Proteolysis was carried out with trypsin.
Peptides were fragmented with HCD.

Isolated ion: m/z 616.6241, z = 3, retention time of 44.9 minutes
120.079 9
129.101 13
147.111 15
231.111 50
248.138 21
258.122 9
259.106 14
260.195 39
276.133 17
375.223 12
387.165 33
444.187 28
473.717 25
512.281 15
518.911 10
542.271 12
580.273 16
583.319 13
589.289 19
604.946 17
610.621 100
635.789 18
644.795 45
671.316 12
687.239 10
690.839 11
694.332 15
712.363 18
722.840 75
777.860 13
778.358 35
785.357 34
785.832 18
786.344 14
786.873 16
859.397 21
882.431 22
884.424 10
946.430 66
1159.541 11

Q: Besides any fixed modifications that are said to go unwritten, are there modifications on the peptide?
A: Yes. Modification(s): oxidation on M10.

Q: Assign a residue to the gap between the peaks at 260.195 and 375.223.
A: Observed difference: 115.028. Matching residue: aspartate (D). Residue mass: 115.027.

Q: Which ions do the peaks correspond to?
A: 610.621 (precursor-H2O³⁺); 722.840 (y13²⁺); 946.430 (y8); 644.795 (y11²⁺); 260.195 (y2); 778.358 (y14-NH3²⁺); 785.357 (b7-H2O); 387.165 (b3-NH3); 444.187 (b4-NH3); 473.717 (y8²⁺); 882.431 (y8-CH4SO); 248.138 (a2); 859.397 (y7); 785.832 (b14-H2O²⁺); 712.363 (y6); 635.789 (y11-H2O²⁺); 276.133 (b2); 580.273 (y10²⁺); 786.873 (y14²⁺); 512.281 (y4); 147.111 (y1); 694.332 (y12²⁺); 259.106 (b2-NH3); 786.344 (b7-NH3); 129.101 (y1-H2O); 583.319 (y5); 777.860 (y14-H2O²⁺); 671.316 (b6-H2O); 542.271 (b5-H2O); 375.223 (y3); 1159.541 (y10); 690.839 (y13-CH4SO²⁺); 884.424 (b8-H2O); 258.122 (b2-H2O); 120.079 (immonium F)

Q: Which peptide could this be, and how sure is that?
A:
1) QFQGVENVSM[Oxidation]EAHDLK | secure, 99%

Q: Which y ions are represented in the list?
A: y1, y2, y3, y4, y5, y6, y7, y8, y10, y11, y12, y13 and y14.

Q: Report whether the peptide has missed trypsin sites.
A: No.

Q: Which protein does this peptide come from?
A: Cytosol aminopeptidase family, catalytic domain-domain containing protein (AAT19DRAFT_12096, A0A2T0AFA6, Rhodotorula toruloides), residues 218 to 233 (other genes whose proteins hold it: 1).

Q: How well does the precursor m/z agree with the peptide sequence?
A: The m/z calculates to 616.6246, so the error is -0.8 ppm.